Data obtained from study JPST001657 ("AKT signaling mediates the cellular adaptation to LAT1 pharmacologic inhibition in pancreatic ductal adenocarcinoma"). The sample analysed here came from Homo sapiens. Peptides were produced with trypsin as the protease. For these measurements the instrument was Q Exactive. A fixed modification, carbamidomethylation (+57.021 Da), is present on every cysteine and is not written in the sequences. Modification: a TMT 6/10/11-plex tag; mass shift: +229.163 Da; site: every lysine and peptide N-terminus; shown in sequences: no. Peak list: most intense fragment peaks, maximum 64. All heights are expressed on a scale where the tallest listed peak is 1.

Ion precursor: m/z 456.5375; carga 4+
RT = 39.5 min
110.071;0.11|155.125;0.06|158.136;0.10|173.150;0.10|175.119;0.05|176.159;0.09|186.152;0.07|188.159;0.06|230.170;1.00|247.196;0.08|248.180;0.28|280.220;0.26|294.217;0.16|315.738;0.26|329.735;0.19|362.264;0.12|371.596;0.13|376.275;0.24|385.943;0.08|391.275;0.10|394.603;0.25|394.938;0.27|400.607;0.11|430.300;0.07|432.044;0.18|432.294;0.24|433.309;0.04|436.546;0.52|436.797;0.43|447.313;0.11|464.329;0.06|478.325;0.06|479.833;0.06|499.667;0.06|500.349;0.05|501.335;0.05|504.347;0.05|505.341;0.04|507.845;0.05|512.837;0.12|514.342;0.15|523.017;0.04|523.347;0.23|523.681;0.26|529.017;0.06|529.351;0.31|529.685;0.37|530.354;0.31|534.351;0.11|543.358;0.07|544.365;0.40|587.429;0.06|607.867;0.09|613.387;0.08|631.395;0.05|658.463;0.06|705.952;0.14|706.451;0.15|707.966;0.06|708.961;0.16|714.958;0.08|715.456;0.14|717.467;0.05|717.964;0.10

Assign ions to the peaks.
376.275: y1 +K
447.313: y2 +A
544.365: y3 +P
587.429: b1 +K
294.217: b1++
658.463: b2 +A
329.735: b2++
371.596: b4+++ +PK
613.387: y4-H3PO4
534.351: y6-H3PO4++
432.044: precursor-H3PO4++++
230.170: tag ion
432.294: precursor-H3PO4++++ iso1

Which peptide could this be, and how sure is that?
KAPKS[+79.9663]PAK (near certain, 98%)

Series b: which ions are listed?
b1, b2 and b4.